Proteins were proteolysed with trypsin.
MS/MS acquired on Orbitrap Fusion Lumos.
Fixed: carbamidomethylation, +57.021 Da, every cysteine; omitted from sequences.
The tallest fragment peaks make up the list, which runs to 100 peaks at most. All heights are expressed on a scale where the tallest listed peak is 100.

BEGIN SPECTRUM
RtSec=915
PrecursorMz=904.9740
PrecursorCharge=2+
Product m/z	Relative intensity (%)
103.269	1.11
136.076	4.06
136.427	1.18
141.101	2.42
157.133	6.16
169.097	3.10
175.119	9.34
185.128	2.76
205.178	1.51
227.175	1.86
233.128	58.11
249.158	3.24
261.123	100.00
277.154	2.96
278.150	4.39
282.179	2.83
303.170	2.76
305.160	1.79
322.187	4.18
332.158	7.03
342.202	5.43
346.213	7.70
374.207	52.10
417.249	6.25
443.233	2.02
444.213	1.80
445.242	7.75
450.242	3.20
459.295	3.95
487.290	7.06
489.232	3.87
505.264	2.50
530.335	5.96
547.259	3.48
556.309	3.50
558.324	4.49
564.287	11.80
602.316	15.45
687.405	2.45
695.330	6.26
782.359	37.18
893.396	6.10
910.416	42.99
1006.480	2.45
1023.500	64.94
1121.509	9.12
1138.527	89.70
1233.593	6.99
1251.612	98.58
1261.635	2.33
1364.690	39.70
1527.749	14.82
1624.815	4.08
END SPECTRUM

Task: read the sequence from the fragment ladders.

The precursor at m/z 904.9740 with charge 2+ has a neutral mass of 1807.933 Da.

With water plus a proton (19.018) as the starting point, the y ladder from the C-terminus reads:
y1 175.119: +156.101 = R
y2 322.187: +147.068 = F
y3 450.242: +128.055 = Q
y4 564.287: +114.045 = N
y5 695.330: +131.043 = M
y6 782.359: +87.029 = S
y7 910.416: +128.057 = Q
y8 1023.500: +113.084 = L/I
y9 1138.527: +115.027 = D
y10 1251.612: +113.085 = L/I
y11 1364.690: +113.078 = L/I
y12 1527.749: +163.059 = Y
y13 1624.815: +97.066 = P
MH+ exceeds the last y ion by 184.13, corresponding to a gap that could be A + L/I

From the N-terminus, the b series, with one proton (1.007) as its origin:
b2 185.128: +184.121 = a gap that could be A + L/I
b3 282.179: +97.051 = P
b4 445.242: +163.063 = Y
b5 558.324: +113.082 = L/I

Reading, N- to C-terminus: (184.121 Da)PYLLDLQSMNQFR (unresolved stretches are given as masses). Read L as L or I.

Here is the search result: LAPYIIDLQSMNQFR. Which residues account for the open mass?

The gap of 184.121 is LA, calculated 184.121.
Peptide mass: 1807.929 Da (calculated).

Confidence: 99%
Fragment annotation:
* 175.119 = y1
* 322.187 = y2
* 450.242 = y3
* 564.287 = y4
* 695.330 = y5
* 782.359 = y6
* 910.416 = y7
* 1023.500 = y8
* 1138.527 = y9
* 1251.612 = y10
* 1364.690 = y11
* 1527.749 = y12
* 1624.815 = y13
* 185.128 = b2
* 282.179 = b3
* 445.242 = b4
* 558.324 = b5
* 305.160 = y2-NH3
* 547.259 = y4-NH3
* 893.396 = y7-NH3
* 1006.480 = y8-NH3
* 1121.509 = y9-NH3
* 1233.593 = y10-H2O
* 157.133 = a2
* 417.249 = a4
* 530.335 = a5
* 141.101 = int. AP-CO
* 169.097 = int. AP
* 227.175 = int. II
* 233.128 = int. PY-CO
* 249.158 = int. YI-CO
* 261.123 = int. PY
* 277.154 = int. YI
* 332.158 = int. APY
* 342.202 = int. IID
* 374.207 = int. PYI
* 487.290 = int. PYII
* 505.264 = int. YIID
* 602.316 = int. PYIID
* 136.076 = Y immonium